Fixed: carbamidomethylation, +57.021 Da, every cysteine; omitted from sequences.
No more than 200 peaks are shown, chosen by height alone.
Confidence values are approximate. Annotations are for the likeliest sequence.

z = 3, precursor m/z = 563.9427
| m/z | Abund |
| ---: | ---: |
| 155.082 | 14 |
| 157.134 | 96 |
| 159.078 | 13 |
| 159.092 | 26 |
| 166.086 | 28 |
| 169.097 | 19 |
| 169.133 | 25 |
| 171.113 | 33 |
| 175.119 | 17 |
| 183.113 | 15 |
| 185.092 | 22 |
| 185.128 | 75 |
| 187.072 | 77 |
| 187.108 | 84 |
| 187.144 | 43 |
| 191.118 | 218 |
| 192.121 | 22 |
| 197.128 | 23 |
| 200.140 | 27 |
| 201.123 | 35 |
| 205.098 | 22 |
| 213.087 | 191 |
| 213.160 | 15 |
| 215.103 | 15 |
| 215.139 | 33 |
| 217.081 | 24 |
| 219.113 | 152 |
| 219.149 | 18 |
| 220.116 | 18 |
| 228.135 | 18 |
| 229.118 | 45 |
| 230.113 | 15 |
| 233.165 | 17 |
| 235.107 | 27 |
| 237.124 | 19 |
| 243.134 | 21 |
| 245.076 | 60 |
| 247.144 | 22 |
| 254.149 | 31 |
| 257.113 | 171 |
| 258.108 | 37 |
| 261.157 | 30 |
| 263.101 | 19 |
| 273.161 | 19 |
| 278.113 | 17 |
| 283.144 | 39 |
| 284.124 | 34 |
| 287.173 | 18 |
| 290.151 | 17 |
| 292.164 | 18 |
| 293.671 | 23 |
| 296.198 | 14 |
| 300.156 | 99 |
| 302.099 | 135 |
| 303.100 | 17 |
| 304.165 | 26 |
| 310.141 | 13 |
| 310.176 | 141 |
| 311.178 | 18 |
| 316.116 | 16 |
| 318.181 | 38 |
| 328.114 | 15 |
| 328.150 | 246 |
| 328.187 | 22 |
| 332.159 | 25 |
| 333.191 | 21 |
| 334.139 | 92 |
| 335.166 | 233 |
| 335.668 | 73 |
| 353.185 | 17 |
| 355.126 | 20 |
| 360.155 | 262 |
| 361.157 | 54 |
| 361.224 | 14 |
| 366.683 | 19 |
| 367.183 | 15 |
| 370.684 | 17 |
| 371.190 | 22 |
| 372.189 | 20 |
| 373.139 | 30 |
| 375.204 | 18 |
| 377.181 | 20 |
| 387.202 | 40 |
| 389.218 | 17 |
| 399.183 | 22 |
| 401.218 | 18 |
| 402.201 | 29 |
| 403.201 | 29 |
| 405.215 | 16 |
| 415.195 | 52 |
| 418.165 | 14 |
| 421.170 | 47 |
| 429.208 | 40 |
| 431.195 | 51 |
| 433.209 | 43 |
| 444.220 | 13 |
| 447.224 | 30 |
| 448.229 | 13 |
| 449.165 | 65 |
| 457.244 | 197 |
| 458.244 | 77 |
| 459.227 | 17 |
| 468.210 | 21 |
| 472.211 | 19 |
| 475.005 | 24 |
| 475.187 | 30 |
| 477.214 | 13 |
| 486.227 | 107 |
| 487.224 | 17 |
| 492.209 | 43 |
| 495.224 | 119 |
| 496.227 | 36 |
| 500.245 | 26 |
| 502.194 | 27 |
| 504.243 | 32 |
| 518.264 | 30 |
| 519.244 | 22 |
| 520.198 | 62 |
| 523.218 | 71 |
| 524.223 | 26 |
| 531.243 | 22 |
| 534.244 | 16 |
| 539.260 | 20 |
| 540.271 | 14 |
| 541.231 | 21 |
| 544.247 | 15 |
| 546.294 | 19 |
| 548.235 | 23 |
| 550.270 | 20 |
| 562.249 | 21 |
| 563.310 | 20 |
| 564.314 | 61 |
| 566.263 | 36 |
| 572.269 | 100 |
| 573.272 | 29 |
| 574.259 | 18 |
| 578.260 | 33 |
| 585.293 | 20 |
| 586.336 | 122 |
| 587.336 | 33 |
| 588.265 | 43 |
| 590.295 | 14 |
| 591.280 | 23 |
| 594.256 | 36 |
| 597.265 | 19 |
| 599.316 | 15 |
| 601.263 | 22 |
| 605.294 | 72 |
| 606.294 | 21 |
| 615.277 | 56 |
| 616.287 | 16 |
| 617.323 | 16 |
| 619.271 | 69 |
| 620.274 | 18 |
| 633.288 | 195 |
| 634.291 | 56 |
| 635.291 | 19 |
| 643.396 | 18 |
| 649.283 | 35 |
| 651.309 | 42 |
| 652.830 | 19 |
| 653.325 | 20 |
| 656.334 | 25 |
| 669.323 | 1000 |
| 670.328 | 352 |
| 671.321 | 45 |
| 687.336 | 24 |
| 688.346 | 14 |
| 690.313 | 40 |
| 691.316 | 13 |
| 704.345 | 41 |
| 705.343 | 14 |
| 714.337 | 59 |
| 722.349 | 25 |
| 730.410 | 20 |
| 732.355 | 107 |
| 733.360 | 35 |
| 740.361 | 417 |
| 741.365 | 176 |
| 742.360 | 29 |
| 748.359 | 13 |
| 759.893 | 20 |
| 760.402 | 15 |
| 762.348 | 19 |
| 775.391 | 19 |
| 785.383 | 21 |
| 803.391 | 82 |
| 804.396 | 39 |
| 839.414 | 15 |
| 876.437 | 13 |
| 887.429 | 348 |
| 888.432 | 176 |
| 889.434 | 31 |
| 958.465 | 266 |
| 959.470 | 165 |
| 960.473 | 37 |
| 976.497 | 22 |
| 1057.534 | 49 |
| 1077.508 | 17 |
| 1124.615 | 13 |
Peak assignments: y2+ (310.18) | y3+ (457.24) | y4+ (572.27) | y5+ (669.32) | y5++ (335.17) | y6+ (740.36) | y6++ (370.68) | y7+ (887.43) | y7++ (444.22) | y8+ (958.47) | y9+ (1057.53) | b2+ (185.13) | b3+ (300.16) | b6+ (633.29) | b7+ (732.36) | b8+ (803.39) | y2-H2O+ (292.16) | y5-H2O+ (651.31) | y6-H2O+ (722.35) | b5-H2O+ (468.21) | b6-H2O+ (615.28) | b8-H2O+ (785.38) | a2+ (157.13) | a6+ (605.29) | int. AD-CO (159.08) | int. AP (169.10) | int. VA (171.11) | int. PD-CO (185.09) | int. AD (187.07) | int. AF-CO (191.12) | int. GF (205.10) | int. PD (213.09) | int. DE-CO (217.08) | int. AF (219.11) | int. FV-CO (219.15) | int. DF-CO (235.11) | int. DE (245.08) | int. FV (247.14) | int. DF (263.10) | int. APD (284.12) | int. AFA (290.15) | int. DEG (302.10) | int. GFV (304.17) | int. ADE (316.12) | int. FVA (318.18) | int. EGF (334.14) | int. PDF (360.16) | int. GFVA (375.20) | int. AFAP (387.20) | int. VAFA (389.22) | int. FAPD (431.20) | int. EGFV (433.21) | int. DEGF (449.17) | int. PDFY (523.22) | int. AF-CO M+1 (192.12) | int. AF M+1 (220.12) | int. DEG M+1 (303.10) | y2+ M+1 (311.18) | y5++ M+1 (335.67) | int. PDF M+1 (361.16) | y3+ M+1 (458.24) | int. PDFY M+1 (524.22) | y4+ M+1 (573.27) | a6+ M+1 (606.29) | b6+ M+1 (634.29) | b6+ M+2 (635.29) | y5+ M+1 (670.33) | b7+ M+1 (733.36) | y6+ M+1 (741.37) | b8+ M+1 (804.40) | y7+ M+1 (888.43) | y7+ M+2 (889.43) | y8+ M+1 (959.47) | y8+ M+2 (960.47)
Hits:
#1 LADEGFVAFAPDFYK [very high, 99%]
Modified residues: none
Molecular formula: C82H112N16O23
Share of listed intensity explained: 65%
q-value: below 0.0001
Protein's organism: Aquifex aeolicus
Measured neutral mass: 1688.806 Da

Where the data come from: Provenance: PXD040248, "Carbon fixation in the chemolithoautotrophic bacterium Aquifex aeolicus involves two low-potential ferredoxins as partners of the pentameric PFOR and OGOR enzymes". Sample source (organism): Aquifex aeolicus. Sample conditions: strain: VF5; material: cells; medium: SME mineral medium with thiosulfate under H2/CO2; time: late exponential phase; extract: total protein extract (5% SDS), S-Trap digestion. The sample was digested using trypsin. Instrument: Q Exactive (fragmentation by HCD).